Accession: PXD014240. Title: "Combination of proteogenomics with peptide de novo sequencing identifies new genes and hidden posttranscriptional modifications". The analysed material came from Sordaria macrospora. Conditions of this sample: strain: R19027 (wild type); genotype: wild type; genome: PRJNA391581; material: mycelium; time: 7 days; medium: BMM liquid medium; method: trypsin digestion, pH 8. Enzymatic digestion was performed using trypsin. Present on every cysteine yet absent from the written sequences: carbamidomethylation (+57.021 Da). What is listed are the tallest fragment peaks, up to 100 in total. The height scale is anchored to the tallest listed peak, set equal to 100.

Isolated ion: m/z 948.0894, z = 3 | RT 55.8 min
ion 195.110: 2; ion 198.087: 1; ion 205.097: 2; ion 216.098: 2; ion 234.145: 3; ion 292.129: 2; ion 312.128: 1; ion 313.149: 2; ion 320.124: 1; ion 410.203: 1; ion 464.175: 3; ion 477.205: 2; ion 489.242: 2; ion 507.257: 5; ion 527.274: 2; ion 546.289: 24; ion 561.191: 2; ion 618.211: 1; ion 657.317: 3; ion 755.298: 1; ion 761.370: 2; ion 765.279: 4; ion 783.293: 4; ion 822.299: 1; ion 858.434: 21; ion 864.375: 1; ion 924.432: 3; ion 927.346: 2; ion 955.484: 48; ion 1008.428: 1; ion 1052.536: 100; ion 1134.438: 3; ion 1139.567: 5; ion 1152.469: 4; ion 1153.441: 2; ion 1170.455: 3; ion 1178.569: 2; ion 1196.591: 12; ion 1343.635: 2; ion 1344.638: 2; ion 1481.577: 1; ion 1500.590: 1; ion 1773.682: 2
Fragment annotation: 234.145: y2 +SK; 546.289: y5 +PSQ; 761.370: y7 +SQ; 858.434: y8 +P; 955.484: y9 +P; 1052.536: y10 +P; 1139.567: y11 +S; 1196.591: y12 +G; 292.129: b3 +SGF; 464.175: b5 +GD; 783.293: b8 +DGF; 927.346: b10 +GS; 1170.455: b13 +GSV; 657.317: y6-17; 1178.569: y12-18; 561.191: b6-18; 618.211: b7-18; 765.279: b8-18; 822.299: b9-18; 1152.469: b13-18; 1481.577: b17-18; 1773.682: b20-17; 755.298: a8; 198.087: internal SQ-18; 205.097: internal GF; 216.098: internal SQ; 313.149: internal PSQ; 320.124: internal FGD; 410.203: internal PPSQ; 507.257: internal PPPSQ
Best candidate: SGFGDDGFGSGSVGGSQFGSPPPSQPSQSK [probable]
Mass error: -0.5 ppm | Matched intensity: 92% | Bonds covered: 13 of 29 | Protein: EDE1 protein (SMACR_08160, A0A8S8ZCT8) | Species: Sordaria macrospora | Measured neutral mass: 2841.246 Da